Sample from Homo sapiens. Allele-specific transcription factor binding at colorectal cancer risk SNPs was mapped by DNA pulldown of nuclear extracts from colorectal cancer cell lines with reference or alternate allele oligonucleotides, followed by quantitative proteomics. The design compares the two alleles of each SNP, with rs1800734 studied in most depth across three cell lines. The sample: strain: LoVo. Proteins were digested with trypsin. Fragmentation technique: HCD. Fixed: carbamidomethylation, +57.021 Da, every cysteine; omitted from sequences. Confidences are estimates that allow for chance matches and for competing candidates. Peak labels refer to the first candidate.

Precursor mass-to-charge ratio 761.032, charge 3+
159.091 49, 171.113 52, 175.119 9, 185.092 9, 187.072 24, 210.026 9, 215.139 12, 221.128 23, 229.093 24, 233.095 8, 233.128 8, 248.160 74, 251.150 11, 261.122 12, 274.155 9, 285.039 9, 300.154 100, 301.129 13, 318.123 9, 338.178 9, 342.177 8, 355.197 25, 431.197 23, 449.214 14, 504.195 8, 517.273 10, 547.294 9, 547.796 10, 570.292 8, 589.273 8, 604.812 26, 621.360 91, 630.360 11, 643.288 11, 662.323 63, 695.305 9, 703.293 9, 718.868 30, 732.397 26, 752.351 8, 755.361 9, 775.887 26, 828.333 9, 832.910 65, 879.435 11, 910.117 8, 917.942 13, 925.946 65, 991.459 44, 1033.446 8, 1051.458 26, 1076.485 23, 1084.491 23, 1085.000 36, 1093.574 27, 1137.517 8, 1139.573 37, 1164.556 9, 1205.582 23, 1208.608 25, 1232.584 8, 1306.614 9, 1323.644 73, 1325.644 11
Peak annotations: y2 +TK at 248.160, y5 +PYI at 621.360, y9 at 1093.574, y9^2 at 547.294, y10 +D at 1208.608, y10^2 at 604.812, y11 +N[+0.9840] at 1323.644, y11^2 at 662.323, y12^2 +L at 718.868, y13^2 +N at 775.887, y14^2 +N at 832.910, y15^2 +W at 925.946, y16^2 +M at 991.459, y18^2 +GE at 1084.491, b2 +LG at 171.113, b3 +E at 300.154, b4 +M at 431.197, y6-17 at 732.397, y11-17 at 1306.614, b7-17 at 828.333, prec-17^3 at 755.361, internal GE at 187.072, internal IT at 215.139, internal NN at 229.093, internal PY-28 at 233.128, internal PY at 261.122, internal WN at 301.129, internal NNL at 342.177, internal KQPY at 517.273, Imm-W at 159.091, y9^2 iso1 at 547.796, y18^2 iso1 at 1085.000
Likeliest peptide: LGEMWNNLN[+0.9840]DSEKQPYITK
Assignment confidence: 0.99
Alternatives: none
Share of listed intensity explained: 73%; From protein: High mobility group protein B3 (HMGB3, O15347); Protein positions: 127-145; Protein's organism: Homo sapiens; Precursor neutral mass: 2280.074 Da; Order not fixed by the main ion series: S11-Q14, P15-I17, T18-K19